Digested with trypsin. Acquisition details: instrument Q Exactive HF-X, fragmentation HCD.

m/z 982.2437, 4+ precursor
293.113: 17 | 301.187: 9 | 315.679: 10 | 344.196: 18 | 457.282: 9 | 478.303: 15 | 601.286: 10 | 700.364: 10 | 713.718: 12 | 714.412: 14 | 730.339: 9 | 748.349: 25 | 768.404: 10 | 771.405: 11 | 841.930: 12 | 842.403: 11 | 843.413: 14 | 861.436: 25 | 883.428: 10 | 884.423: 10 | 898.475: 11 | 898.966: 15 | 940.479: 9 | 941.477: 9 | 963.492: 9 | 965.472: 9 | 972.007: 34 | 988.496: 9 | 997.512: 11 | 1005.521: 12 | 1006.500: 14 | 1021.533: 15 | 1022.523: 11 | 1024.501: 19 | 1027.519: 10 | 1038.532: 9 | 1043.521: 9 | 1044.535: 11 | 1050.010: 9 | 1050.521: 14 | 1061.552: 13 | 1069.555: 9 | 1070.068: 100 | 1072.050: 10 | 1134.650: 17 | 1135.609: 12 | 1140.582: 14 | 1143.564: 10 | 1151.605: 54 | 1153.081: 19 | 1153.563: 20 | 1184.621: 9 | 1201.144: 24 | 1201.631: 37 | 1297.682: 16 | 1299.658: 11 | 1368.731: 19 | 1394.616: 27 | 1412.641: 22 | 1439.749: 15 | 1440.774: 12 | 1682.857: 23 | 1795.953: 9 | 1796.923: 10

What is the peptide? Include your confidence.
1. LFSGEDVLYEGDSIVYPVFINEAAYYEKHVAFLK (firm)

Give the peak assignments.
1070.068 = y18 2+ | 1151.605 = y19 2+ | 972.007 = y16 2+ | 1394.616 = b13-H2O | 861.436 = b8 | 748.349 = b7 | 1201.144 = y20 2+ | 1682.857 = y14 | 1412.641 = b13 | 1153.563 = b10 | 1024.501 = b9 | 1368.731 = y11 | 344.196 = PVF internal | 293.113 = YE internal | 1134.650 = y9 | 1297.682 = y10 | 1021.533 = y17 2+ | 1439.749 = y12 | 478.303 = y4 | 1006.500 = b9-H2O | 843.413 = b8-H2O | 1061.552 = y18-NH3 2+ | 841.930 = y14 2+ | 713.718 = y18 3+ | 1022.523 = y26 3+ | 898.475 = y15 2+ | 700.364 = PVFINE internal | 963.492 = y16-NH3 2+ | 730.339 = b7-H2O | 457.282 = PVFI internal | 1795.953 = y15